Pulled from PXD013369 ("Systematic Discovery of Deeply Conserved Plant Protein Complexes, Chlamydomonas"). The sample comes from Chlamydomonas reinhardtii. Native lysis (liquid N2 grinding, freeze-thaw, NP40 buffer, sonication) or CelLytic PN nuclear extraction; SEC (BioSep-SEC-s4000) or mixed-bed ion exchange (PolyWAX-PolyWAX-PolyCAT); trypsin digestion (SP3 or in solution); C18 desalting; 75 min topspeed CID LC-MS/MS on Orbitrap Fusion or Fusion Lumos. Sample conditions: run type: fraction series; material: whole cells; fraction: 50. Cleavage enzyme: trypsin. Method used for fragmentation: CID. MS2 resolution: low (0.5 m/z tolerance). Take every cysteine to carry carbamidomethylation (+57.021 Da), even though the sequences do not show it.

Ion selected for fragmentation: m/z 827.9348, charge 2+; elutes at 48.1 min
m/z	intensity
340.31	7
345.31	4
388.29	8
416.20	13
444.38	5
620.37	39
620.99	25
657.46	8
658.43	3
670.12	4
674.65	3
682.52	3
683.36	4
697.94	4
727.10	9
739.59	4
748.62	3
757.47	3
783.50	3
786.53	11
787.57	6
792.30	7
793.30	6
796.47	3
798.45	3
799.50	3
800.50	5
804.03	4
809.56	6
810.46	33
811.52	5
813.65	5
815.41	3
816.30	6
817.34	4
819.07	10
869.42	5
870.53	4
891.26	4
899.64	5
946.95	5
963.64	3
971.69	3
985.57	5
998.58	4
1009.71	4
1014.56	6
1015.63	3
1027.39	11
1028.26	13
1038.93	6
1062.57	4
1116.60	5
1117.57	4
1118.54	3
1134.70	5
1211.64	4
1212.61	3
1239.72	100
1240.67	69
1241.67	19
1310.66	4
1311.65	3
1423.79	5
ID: AMGGVPQDIEGGVVLGR
Match confidence: 99%
Lower-ranked matches: none
Modifications: none | Chemical formula: C70H119N21O23S | Explained intensity: 57% | Bonds covered: 9 of 16 | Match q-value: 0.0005 | Species: Chlamydomonas reinhardtii | Observed mass: 1653.855 Da | Stretches of unproven order: A1-M2, G3-V5, P6-Q7, G11-V13, G16-R17
Labelled peaks: 345.31: y3, 444.38: y4, 657.46: y7, 786.53: y8, 899.64: y9, 1014.56: y10, 1239.72: y12, 620.37: y12^2, 727.10: y15^2, 416.20: b5, 869.42: b9, 998.58: b10, 1211.64: b13, 1310.66: b14, 1423.79: b15, 388.29: a5, 819.07: p-18^2, 658.43: y7 isotope, 787.57: y8 isotope, 870.53: b9 isotope, 1015.63: y10 isotope, 1212.61: b13 isotope, 1240.67: y12 isotope, 1311.65: b14 isotope